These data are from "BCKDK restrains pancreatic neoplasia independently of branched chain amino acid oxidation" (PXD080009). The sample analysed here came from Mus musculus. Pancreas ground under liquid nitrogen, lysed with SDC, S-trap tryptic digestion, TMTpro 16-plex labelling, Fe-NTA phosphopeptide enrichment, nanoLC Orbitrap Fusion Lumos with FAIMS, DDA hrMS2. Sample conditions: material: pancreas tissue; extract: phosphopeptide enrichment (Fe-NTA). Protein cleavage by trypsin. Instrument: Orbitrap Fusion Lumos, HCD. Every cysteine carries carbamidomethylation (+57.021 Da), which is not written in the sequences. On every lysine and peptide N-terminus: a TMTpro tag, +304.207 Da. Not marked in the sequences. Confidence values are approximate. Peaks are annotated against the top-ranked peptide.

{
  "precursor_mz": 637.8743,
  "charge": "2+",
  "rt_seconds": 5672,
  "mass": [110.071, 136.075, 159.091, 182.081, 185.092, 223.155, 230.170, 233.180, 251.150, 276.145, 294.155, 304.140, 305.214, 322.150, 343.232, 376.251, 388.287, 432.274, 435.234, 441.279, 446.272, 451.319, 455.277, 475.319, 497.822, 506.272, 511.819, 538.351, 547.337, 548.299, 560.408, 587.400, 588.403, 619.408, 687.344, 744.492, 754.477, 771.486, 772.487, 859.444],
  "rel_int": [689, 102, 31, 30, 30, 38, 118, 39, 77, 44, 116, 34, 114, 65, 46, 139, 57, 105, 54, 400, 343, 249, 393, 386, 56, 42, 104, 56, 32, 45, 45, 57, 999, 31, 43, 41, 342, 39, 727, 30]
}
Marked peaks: 110.07 is imm. H, 136.08 is imm. Y, 182.08 is y1, 185.09 is int PS, 223.16 is int HL-CO, 251.15 is int HL, 304.14 is int PSH-H2O, 305.21 is cleaved tag, 322.15 is int PSH, 376.25 is b1, 435.23 is int IPSH, 446.27 is b6-H2O^2+, 455.28 is b6^2+, 475.32 is b2, 506.27 is int PSHLA, 511.82 is b7^2+, 547.34 is b8^2+, 560.41 is a3, 588.40 is b3, 687.34 is y6, 744.49 is a5, 754.48 is b5-H2O, 772.49 is b5
ID: AVIPSHLAY, 99%
Theoretical neutral mass: 1273.7355 Da | Mass error: -1.1 ppm | Bonds covered: 7 of 8 | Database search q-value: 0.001 | Source protein: Peptidyl-prolyl cis-trans isomerase FKBP11 (Fkbp11, Q9D1M7) | Location: 111-119 | Organism: Mus musculus | Neutral mass: 1273.734 Da